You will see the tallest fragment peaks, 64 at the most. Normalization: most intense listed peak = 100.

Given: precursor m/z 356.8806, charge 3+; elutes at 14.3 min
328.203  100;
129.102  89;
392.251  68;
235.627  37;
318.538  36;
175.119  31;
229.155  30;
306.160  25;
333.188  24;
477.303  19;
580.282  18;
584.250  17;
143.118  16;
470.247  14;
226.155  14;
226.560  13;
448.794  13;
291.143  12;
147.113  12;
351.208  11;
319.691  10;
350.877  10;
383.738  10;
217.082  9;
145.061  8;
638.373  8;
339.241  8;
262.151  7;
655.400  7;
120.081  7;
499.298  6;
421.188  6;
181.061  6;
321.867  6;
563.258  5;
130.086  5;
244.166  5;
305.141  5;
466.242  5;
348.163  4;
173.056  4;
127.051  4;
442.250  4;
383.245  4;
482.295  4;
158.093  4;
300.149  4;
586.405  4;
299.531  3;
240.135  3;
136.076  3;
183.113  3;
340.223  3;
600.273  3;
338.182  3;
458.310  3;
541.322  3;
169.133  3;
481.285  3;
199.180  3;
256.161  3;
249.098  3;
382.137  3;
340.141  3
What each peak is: 175.119 (y1 +R), 655.400 (y5), 328.203 (y5^2), 392.251 (y6^2 +K), 448.794 (y7^2 +L), 299.531 (y7^3), 477.303 (y8^2 +G), 318.538 (y8^3), 173.056 (b2 +DG), 158.093 (y1-17), 442.250 (y3-17), 541.322 (y4-17), 638.373 (y5-17), 319.691 (y5-17^2), 383.738 (y6-17^2), 145.061 (a2), 350.877 (precursor-18^3), 351.208 (precursor-17^3), 339.241 (internal LKP), 481.285 (internal PVQR)
Match: DGLKPVQRR
Conf.: 99%
Elemental formula: C45H81N17O13
Monoisotopic mass: 1067.6200 Da
Precursor mass error: -0.0 ppm
Share of listed intensity explained: 44%
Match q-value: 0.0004
Protein: DNA gyrase subunit A (gyrA, H9UC65)
Location: 56-64
Taxon: Fervidobacterium pennivorans
Observed mass: 1067.620 Da
Order not fixed by the main ion series: P5-R8

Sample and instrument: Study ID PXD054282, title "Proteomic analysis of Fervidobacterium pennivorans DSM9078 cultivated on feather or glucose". organism=Fervidobacterium pennivorans DSM 9078. Sample conditions: strain: DSM 9078; genome: CP003260. Peptides were produced with trypsin as the protease. Instrument of acquisition: Orbitrap Exploris 480.